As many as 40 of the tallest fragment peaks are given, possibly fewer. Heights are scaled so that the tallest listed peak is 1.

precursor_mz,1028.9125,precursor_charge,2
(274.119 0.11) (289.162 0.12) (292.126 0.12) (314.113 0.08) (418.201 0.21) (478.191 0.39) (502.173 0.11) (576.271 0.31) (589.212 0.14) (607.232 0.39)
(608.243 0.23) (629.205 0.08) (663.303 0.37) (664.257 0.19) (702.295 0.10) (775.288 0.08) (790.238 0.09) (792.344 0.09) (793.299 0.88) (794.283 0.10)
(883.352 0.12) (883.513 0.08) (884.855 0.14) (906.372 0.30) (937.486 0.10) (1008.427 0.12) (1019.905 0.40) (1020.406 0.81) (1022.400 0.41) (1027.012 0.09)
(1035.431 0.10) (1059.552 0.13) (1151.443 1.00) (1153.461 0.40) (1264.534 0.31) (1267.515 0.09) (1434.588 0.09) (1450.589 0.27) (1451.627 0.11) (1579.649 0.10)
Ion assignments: y2 +NR (289.162), y3 +E (418.201), y5 +GT (576.271), y6 +S (663.303), y7 +E (792.344), y9 +DD (1022.400), y10 +E (1151.443), y11 +I (1264.534), y13 +GE (1450.589), y14 +E (1579.649), y16++ +GE (883.352), b2 +[Carbamidomethyl]-FS (292.126), b4 +GE (478.191), b5 +E (607.232), b6 +G (664.257), b7 +E (793.299), b8 +I (906.372), b9 +E (1035.431), b2-H2O (274.119), b7-H2O (775.288), precursor-H2O++ (1019.905), precursor-NH3++ (1020.406)
Best match: [Carbamidomethyl]-FSGEEGEIEDDESGTENR
Certainty: likely, 75%
Precursor neutral mass: 2055.810 Da

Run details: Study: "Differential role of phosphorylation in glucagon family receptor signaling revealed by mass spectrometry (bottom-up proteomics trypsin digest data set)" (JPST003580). The sample was sourced from Homo sapiens. FreeStyle 293-F lysates; anti-FLAG (or streptavidin) enrichment on AssayMap Bravo; reduction, alkylation, trypsin/Lys-C digest; nanoElute C18 80 min gradient on timsTOF Pro, DDA-PASEF and DIA-PASEF; Mascot search and Skyline quantification. Sample details: strain: FreeStyle 293-F; material: cells; treatment: glucagon (1-29); dose: 1 µM; time: 10 min. Protease used: trypsin.